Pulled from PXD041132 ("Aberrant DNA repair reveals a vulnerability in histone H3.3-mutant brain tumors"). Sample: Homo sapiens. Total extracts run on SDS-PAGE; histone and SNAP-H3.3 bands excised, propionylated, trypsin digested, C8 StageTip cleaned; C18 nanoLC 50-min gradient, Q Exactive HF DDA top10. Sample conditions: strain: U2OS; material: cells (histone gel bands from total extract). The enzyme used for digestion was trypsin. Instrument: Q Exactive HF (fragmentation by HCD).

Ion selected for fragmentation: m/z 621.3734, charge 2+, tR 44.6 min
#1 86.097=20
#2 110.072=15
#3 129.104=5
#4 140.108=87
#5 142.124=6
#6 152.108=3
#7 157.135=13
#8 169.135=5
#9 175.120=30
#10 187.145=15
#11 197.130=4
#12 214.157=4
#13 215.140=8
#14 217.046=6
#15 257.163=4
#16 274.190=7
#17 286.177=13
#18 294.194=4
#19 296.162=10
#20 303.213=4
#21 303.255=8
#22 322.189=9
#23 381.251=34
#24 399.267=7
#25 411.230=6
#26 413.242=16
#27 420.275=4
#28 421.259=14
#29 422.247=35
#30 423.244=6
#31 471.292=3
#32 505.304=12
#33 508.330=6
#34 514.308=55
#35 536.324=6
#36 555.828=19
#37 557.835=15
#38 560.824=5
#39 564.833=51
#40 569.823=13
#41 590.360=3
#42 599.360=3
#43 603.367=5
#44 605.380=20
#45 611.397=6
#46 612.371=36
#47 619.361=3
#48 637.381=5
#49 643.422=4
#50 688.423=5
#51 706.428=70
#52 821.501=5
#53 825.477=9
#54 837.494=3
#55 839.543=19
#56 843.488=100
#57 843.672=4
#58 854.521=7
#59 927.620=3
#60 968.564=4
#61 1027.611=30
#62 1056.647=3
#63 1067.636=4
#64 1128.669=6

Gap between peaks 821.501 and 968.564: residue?
It works out to 147.063, which fits phenylalanine (F) (residue mass 147.068).

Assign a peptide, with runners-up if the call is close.
1. LTK[+56.0262]HTK[+56.0262]FVR (0.90)

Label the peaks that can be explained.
{"y6": 843.488, "y5": 706.428, "y7 2+": 514.308, "y8 2+": 564.833, "precursor-H2O 2+": 612.371, "y6 2+": 422.247, "b3-H2O": 381.251, "y7": 1027.611, "y1": 175.120, "y4": 605.380, "imm L/I": 86.097, "y8-H2O 2+": 555.828, "y6-H2O 2+": 413.242, "a2": 187.145, "imm H": 110.072, "y3": 421.259, "int. TK[+56.0262]": 286.177, "y7-H2O 2+": 505.304, "int. K[+56.0262]H": 322.189, "y6-H2O": 825.477, "b2": 215.140, "y2": 274.190, "b3": 399.267, "a4": 508.330, "y8": 1128.669, "b4": 536.324, "y5-H2O": 688.423, "b6": 821.501, "y2-NH3": 257.163, "int. K[+56.0262]H-CO": 294.194, "b8": 1067.636, "b7": 968.564, "b2-H2O": 197.130, "b5-H2O": 619.361}

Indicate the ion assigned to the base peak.
For m/z 843.488, the assignment is y6: the last 6 residues (HTKFVR), charge 1+.

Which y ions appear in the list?
y1, y2, y3, y4, y5, y6, y7 and y8.

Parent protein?
Large ribosomal subunit protein eL36 (RPL36, Q9Y3U8), residues 33 to 41.

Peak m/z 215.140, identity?
That peak, m/z 215.140, is b2: the first 2 residues (LT), charge 1+.